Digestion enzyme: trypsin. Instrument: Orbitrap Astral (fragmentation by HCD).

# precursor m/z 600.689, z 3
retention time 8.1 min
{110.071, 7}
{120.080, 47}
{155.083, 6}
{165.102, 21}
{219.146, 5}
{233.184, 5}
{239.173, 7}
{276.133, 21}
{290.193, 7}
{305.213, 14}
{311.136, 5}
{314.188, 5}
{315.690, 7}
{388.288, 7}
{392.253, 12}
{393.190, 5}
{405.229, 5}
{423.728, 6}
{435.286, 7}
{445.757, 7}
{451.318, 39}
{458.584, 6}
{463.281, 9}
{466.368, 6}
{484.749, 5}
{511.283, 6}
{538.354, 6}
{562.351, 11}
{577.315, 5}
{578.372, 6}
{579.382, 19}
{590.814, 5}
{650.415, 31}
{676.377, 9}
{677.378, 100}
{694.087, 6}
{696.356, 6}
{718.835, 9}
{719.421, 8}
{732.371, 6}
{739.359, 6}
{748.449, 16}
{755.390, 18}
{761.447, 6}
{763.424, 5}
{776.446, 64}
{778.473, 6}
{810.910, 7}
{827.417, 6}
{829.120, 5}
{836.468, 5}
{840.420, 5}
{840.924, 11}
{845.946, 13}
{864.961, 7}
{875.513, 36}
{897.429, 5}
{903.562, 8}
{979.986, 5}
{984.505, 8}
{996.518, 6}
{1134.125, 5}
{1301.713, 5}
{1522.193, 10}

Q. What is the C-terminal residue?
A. K, lysine.

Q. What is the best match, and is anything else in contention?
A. (+304.21)-SAVDVVFQAQK(+304.21), high

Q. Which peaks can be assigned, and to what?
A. {"y1": 451.318, "y2": 579.382, "y2²⁺": 290.193, "y3": 650.415, "y4": 778.473, "b2": 463.281, "b3": 562.351, "b4": 677.378, "b5": 776.446, "b6": 875.513, "y4-NH3": 761.447, "a2": 435.286, "a5": 748.449, "internal FQ": 276.133, "immonium F": 120.080, "intact tag": 305.213}

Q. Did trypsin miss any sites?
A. Count: 0.

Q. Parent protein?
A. Elongator complex protein 6 (ELP6, Q0PNE2), residues 89 to 99.